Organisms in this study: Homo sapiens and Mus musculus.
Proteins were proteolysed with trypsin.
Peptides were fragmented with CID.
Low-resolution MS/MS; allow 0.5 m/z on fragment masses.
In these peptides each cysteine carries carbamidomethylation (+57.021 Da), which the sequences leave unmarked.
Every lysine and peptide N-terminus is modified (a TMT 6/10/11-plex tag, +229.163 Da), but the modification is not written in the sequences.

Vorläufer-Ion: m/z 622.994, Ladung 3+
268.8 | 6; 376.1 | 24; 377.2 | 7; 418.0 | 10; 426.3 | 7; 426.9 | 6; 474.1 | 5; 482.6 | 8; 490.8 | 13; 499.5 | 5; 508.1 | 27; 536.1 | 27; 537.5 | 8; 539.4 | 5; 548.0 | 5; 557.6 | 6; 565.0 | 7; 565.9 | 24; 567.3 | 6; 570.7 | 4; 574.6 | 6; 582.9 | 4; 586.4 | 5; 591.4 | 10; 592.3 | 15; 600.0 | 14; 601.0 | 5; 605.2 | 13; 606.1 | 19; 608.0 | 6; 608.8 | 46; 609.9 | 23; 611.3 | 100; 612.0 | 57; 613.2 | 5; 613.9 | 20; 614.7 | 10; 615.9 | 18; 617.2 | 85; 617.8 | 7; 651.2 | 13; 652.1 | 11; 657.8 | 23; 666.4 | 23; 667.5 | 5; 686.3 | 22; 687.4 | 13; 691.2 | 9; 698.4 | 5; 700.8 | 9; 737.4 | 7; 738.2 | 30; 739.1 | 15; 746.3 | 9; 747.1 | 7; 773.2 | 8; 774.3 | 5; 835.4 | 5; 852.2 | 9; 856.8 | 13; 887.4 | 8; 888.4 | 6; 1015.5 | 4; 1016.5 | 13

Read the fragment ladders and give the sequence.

The precursor has m/z 622.994 and charge 3+, which gives a neutral mass of 1865.960 Da.

The y ions, taken from the C-terminus, build up from water plus a proton (19.018):
y1 376.1: +357.1 = K(+229.16)
y2 536.1: +160.0 = C(+57.02)
y3 651.2: +115.1 = D
y4 738.2: +87.0 = S
y5 852.2: +114.0 = N
End of the y ladder to MH+: 1014.8 = a gap that this step does not resolve

Here is the b series, read from the N-terminus and starting from a proton (1.007):
b(n) 686.3: +685.3 = a gap consistent with K(+229.16) + V, after taking off the terminal +229.16
b(n) 773.2: +86.9 = S
b(n) 887.4: +114.2 = N
b(n) 1015.5: +128.1 = Q

These steps get as far as (685.3 Da)SNQNSDCK, leaving the gaps open.

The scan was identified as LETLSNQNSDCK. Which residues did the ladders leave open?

[TMT6plex]-LETL accounts for the 685.3 gap (calc. 685.421).
Its calculated mass is 1865.956 Da, and the precursor gives 1865.960.

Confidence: 99%
Fragment ions: y1 at 376.1, y2 at 536.1, y3 at 651.2, y4 at 738.2, y5 at 852.2, y6++ at 490.8, y7++ at 548.0, y8++ at 591.4, y10++ at 698.4, b4 at 686.3, b5 at 773.2, b6 at 887.4, b7 at 1015.5, b7++ at 508.1, b9++ at 608.8, b10++ at 666.4, b11++ at 746.3, b11-H2O++ at 737.4, precursor-H2O+++ at 617.2, y1 isotope at 377.2, b4 isotope at 687.4, y4 isotope at 739.1, b5 isotope at 774.3